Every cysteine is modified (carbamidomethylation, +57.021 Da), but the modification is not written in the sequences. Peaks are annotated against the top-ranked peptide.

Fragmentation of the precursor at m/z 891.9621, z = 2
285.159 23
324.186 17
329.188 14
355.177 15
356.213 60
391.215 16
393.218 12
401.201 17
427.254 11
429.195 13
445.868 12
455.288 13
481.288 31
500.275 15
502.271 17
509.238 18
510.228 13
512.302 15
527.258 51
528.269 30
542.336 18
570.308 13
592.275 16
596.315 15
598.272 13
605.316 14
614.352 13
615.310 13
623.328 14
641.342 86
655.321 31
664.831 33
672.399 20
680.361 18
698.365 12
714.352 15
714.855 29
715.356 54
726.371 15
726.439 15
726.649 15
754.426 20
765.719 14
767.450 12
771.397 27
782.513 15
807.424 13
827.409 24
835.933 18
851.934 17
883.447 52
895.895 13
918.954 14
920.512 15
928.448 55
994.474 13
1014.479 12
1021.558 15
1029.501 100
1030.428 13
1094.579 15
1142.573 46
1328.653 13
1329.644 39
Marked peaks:
y4 527.258
y5 655.321
y6 726.371
y7 827.409
y8 928.448
y9 1029.501
y10 1142.573
y12 1328.653
y12^2 664.831
y13^2 714.352
b3 356.213
b4 455.288
b5 570.308
b6 641.342
b7 754.426
y4-NH3 510.228
b6-H2O 623.328
prec-NH3^2 883.447
internal DAIT 401.201
Matches:
1. IEIVDAITTTAQSHQR [near certain]
PTMs: none
Calculated mass: 1781.9272 Da
Cleavages seen: 10 of 15
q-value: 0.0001
Precursor neutral mass: 1781.910 Da
Peptide ends: one end was not made by the enzyme

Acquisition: Digestion of the proteins employed trypsin. Analysis was carried out on timsTOF Pro.